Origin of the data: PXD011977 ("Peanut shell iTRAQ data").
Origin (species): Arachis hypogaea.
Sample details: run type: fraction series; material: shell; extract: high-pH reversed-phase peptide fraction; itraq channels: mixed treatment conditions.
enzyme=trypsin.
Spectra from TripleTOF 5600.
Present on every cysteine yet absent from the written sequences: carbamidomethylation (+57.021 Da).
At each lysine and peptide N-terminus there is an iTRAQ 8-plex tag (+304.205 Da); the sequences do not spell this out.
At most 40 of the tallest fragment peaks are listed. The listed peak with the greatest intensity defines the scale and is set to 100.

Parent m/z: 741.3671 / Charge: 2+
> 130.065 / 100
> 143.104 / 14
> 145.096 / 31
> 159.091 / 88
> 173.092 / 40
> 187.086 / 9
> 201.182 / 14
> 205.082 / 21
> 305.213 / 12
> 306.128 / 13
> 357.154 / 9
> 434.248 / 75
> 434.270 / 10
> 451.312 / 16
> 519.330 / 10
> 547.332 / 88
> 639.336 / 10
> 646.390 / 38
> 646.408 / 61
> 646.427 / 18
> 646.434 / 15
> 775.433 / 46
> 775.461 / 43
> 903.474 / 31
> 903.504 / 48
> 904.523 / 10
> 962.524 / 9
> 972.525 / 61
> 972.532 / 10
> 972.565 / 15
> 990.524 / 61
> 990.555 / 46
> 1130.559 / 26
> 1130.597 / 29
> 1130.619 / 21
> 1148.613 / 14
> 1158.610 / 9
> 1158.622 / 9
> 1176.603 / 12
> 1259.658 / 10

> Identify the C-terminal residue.
Aspartate, i.e. D.

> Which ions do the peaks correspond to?
y2 at 205.082 | y3 at 306.128 | b1 at 434.248 | b2 at 547.332 | b3 at 646.408 | b4 at 775.461 | b5 at 903.504 | b6 at 990.555 | b7 at 1176.603 | b6-18 at 972.532 | b7-18 at 1158.610 | b8-18 at 1259.658 | a7 at 1148.613 | internal-TA-28 at 145.096 | internal-TA at 173.092 | imm W at 159.091 | tag ion at 305.213

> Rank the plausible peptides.
EIVEQSWTAD [0.99]

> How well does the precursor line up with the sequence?
From the calculated m/z, 741.3749, an error of -10.5 ppm follows.

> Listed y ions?
y2 and y3.